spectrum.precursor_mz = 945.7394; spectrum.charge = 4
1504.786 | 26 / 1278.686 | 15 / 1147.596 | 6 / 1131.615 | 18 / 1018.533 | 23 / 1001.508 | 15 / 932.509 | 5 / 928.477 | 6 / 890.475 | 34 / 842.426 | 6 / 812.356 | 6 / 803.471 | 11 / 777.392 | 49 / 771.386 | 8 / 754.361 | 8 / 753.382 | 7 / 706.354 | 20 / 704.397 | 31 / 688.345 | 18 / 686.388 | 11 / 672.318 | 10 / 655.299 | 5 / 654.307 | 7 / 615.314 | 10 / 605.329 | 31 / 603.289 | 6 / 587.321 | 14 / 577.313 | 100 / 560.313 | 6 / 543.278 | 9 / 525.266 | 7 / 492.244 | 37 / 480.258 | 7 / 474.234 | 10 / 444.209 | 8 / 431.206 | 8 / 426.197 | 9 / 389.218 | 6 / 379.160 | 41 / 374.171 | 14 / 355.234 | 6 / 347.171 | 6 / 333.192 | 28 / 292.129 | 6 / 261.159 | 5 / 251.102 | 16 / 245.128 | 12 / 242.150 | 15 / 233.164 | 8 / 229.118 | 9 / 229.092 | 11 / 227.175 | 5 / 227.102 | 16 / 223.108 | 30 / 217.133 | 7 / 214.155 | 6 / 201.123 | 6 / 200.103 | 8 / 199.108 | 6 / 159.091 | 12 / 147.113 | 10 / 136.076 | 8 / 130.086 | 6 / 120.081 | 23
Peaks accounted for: 120.081 imm. F | 130.086 y1-NH3 | 136.076 imm. Y | 147.113 y1 | 159.091 imm. W | 199.108 internal PE-CO | 200.103 internal AQ | 201.123 internal TV | 214.155 internal QL-CO | 217.133 internal PF-CO | 223.108 a2 | 227.102 internal PE | 227.175 internal LL | 229.092 internal NN | 229.118 internal VE | 233.164 internal FI-CO | 242.150 internal QL | 245.128 internal PF | 251.102 b2 | 261.159 internal FI | 292.129 internal YQ | 333.192 y2 | 347.171 internal AQF | 355.234 internal QLL | 374.171 internal PEF | 379.160 b3 | 389.218 internal QFI | 431.206 internal PFW | 444.209 internal VENT | 474.234 b4-H2O | 480.258 y3 | 492.244 b4 | 577.313 y4 | 587.321 b5-H2O | 605.329 b5 | 615.314 internal PEFLQ | 686.388 b6-H2O | 688.345 y5-H2O | 704.397 b6 | 706.354 y5 | 777.392 y6 | 803.471 b7 | 890.475 y7 | 932.509 b8 | 1001.508 y8-NH3 | 1018.533 y8 | 1131.615 y9 | 1147.596 b10 | 1278.686 y10 | 1504.786 y12
Best candidate: SYQLLVVENTVEVAQFINNNPEFLQLAEPFWK
Match confidence: 0.99
Could also be: none
Mods: none
Calculated mass: 3778.9247 Da
Precursor mass error: +1.0 ppm
Source protein: Complement component C7 (C7, P10643)
Organism: Homo sapiens

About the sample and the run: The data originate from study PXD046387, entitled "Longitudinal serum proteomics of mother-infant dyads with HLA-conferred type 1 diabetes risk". The sample analysed here came from Homo sapiens. Serum proteomes were profiled longitudinally in mother-infant dyads with HLA-conferred type 1 diabetes susceptibility, where infants were weaned to extensively hydrolyzed or regular infant formula. Maternal samples were taken in pregnancy, at delivery and postpartum, and infant samples from cord blood onward, to study feeding effects, dyad correlations and perinatal and age-related changes. Conditions of this sample: material: cord blood serum; clinical group: HLA-conferred type 1 diabetes risk; time: birth. Digestion of the proteins employed trypsin. Acquired on Q Exactive HF with HCD.